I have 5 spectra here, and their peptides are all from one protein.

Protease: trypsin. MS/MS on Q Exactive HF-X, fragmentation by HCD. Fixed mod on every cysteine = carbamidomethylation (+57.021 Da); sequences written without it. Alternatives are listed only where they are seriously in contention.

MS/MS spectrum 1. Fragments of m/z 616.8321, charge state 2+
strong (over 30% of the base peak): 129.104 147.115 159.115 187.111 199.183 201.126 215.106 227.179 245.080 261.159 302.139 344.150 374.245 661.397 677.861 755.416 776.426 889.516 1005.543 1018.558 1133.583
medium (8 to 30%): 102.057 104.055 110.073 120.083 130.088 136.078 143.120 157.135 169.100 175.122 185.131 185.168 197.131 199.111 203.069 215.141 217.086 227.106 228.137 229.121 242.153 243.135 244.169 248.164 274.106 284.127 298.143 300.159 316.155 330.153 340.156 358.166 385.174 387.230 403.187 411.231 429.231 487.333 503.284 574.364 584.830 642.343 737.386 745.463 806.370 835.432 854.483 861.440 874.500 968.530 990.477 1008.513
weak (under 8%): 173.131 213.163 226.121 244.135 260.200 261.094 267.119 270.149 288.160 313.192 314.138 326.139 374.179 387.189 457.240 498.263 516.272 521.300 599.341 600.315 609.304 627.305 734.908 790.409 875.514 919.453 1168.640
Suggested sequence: VDELDSSIINK
Est. probability: 99%
Not ruled out: -
Fragment annotation: imm. E = 102.06, y1-H2O = 129.10, y1-NH3 = 130.09, y1 = 147.12, a2 = 187.11, b2 = 215.11, y2-NH3 = 244.14, y2 = 261.16, int(SSI-H2O) = 270.15, int(SSI) = 288.16, a3 = 316.16, b3-H2O = 326.14, int(DEL-H2O) = 340.16, b3 = 344.15, int(DEL) = 358.17, y3 = 374.25, int(LDSS) = 403.19, b4 = 457.24, y4 = 487.33, y5 = 574.36, y6 = 661.40, y7 = 776.43, y8 = 889.52, y9 = 1018.56, y10 = 1133.58

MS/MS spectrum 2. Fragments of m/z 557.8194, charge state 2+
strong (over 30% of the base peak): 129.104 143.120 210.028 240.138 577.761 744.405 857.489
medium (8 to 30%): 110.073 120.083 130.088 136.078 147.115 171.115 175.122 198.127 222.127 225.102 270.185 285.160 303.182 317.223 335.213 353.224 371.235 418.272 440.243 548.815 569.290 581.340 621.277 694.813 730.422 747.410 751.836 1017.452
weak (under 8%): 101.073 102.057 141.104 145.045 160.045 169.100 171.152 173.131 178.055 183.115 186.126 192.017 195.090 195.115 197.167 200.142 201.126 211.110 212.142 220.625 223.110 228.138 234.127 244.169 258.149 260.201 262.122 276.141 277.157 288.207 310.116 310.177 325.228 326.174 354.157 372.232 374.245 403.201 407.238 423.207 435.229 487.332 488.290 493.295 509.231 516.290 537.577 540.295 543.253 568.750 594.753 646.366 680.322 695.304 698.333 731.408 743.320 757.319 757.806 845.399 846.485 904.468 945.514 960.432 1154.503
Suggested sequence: EKLYYTGIK
Est. probability: 99%
Not ruled out: -
Fragment annotation: a1 = 102.06, y1-H2O = 129.10, y1-NH3 = 130.09, imm. Y = 136.08, y1 = 147.12, y4-NH3^2 = 201.13, b2-H2O = 240.14, b2 = 258.15, y2 = 260.20, y3 = 317.22, b3-H2O = 353.22, b3 = 371.24, y4 = 418.27, int(YTGI) = 435.23, y8^2 = 493.30, b4-H2O = 516.29, precursor-H2O^2 = 548.82, y5 = 581.34, y6 = 744.41, y7 = 857.49
Probable co-eluting peptide: VAVVTGSAGGLGK [z=2] - b2 = 171.12, b3 = 270.19, y4 = 374.25, y8 = 646.37, y9 = 747.41, y10 = 846.49

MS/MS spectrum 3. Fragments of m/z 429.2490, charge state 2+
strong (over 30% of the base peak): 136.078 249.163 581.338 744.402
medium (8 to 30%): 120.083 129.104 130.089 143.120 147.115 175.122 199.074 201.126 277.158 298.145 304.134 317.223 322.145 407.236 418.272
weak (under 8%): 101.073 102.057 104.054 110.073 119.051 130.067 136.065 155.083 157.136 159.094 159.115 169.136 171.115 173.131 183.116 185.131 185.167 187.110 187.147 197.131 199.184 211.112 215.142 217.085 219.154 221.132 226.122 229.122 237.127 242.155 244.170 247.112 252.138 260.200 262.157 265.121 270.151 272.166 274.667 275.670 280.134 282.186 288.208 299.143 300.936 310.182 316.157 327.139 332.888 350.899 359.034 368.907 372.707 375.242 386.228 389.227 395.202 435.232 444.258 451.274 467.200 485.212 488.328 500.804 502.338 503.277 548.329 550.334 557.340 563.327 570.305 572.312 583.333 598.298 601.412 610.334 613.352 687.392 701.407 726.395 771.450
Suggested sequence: LYYTGIK
Est. probability: 99%
Not ruled out: -
Fragment annotation: y1-H2O = 129.10, y1-NH3 = 130.09, imm. Y = 136.08, int(GI-CO) = 143.12, y1 = 147.12, int(GI) = 171.12, y4-NH3^2 = 201.13, int(YT-CO) = 237.13, int(YT-H2O) = 247.11, a2 = 249.16, y2 = 260.20, int(YT) = 265.12, int(TGI) = 272.17, b2 = 277.16, int(YY-CO) = 299.14, int(YTG-H2O) = 304.13, y3 = 317.22, int(YTG) = 322.15, int(YY) = 327.14, y6^2 = 372.71, y4 = 418.27, int(YTGI) = 435.23, int(YYTG) = 485.21, y5-H2O = 563.33, y5 = 581.34, b5 = 598.30, y6-H2O = 726.40, y6 = 744.40

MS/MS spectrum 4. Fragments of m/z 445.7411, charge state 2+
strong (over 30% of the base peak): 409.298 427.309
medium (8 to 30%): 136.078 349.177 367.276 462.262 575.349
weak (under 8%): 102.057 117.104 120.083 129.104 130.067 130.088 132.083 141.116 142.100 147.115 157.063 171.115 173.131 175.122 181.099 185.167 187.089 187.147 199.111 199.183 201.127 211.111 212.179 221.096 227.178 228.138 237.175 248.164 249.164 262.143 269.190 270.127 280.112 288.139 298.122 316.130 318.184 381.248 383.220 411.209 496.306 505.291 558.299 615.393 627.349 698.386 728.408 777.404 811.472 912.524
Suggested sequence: EWLISDK
Est. probability: 99%
Not ruled out: -
Fragment annotation: a1 = 102.06, y1-H2O = 129.10, y1-NH3 = 130.09, y1 = 147.12, y2 = 262.14, a2 = 288.14, b2-H2O = 298.12, b2 = 316.13, y3 = 349.18, b3-H2O = 411.21, y4 = 462.26, y5 = 575.35
Probable co-eluting peptide: VQTPTLAMIAHR [z=3] - y1 = 175.12, b2 = 228.14, y3 = 383.22, y4 = 496.31, y5 = 627.35, y6 = 698.39, y7 = 811.47, y8 = 912.52

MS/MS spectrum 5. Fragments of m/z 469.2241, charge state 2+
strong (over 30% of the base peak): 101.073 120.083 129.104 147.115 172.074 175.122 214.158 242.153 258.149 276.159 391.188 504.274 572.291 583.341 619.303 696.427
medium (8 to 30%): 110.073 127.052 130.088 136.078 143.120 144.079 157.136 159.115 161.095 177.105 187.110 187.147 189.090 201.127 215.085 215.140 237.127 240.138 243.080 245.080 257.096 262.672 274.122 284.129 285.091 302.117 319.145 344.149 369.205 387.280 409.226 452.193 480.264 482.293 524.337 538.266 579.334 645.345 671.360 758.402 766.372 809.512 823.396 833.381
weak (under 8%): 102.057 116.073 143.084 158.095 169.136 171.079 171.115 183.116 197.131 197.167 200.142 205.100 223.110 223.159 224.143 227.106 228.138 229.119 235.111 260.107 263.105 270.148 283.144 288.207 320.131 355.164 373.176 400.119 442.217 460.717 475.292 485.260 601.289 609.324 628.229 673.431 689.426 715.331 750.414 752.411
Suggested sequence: NGFDIDEK
Est. probability: 99%
Not ruled out: -
Fragment annotation: imm. E = 102.06, imm. F = 120.08, y1-H2O = 129.10, y1-NH3 = 130.09, a2 = 144.08, y1 = 147.12, b2 = 172.07, y2-H2O = 258.15, y2 = 276.16, b3-NH3 = 302.12, b3 = 319.15, int(GFD) = 320.13, int(DID) = 344.15, y3-H2O = 373.18, y3 = 391.19, y4 = 504.27, y5-H2O = 601.29, y5 = 619.30, y6 = 766.37, y7 = 823.40

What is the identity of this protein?
Uncharacterized protein (CNY62_02905, A0A291BW23, Brochothrix thermosphacta).

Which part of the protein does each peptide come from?
EKLYYTGIK (72-80), LYYTGIK (74-80), VDELDSSIINK (533-543), EWLISDK (957-963), NGFDIDEK (1101-1108).

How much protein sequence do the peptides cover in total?
Sequence coverage is 3% (35 of 1141 residues).